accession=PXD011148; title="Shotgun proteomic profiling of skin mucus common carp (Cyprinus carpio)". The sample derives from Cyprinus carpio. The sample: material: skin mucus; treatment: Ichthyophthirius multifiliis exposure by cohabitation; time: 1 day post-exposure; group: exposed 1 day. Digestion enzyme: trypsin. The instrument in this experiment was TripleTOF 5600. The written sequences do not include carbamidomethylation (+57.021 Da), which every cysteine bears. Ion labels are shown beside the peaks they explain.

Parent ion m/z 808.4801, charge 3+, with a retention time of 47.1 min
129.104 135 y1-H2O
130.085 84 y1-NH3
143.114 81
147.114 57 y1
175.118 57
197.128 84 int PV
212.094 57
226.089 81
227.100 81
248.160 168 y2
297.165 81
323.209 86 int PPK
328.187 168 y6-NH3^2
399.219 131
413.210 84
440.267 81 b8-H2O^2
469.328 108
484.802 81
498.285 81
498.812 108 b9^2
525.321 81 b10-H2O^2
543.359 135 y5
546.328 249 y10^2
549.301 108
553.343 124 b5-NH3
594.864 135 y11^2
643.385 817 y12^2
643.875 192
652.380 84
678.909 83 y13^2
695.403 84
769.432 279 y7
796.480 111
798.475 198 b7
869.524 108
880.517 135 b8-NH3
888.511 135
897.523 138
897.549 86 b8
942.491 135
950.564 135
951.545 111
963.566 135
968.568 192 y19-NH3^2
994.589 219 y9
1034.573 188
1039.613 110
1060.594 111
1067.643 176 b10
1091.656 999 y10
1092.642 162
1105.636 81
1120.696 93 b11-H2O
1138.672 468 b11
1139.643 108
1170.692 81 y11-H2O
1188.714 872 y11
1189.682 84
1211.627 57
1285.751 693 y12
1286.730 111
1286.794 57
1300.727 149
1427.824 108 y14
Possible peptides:
* QTIKVVEVVAAPPPPKPEPVVTK, secure, 99%
Modifications: none
Formula: C113H191N27O31
Monoisotopic mass: 2422.4199 Da
Mass error: -0.6 ppm
Matched intensity: 67%
Backbone bonds with an ion: 12 of 22
Protein: IF rod domain-containing protein (LOC109047310, A0A8C2BDE3)
Location: 392-414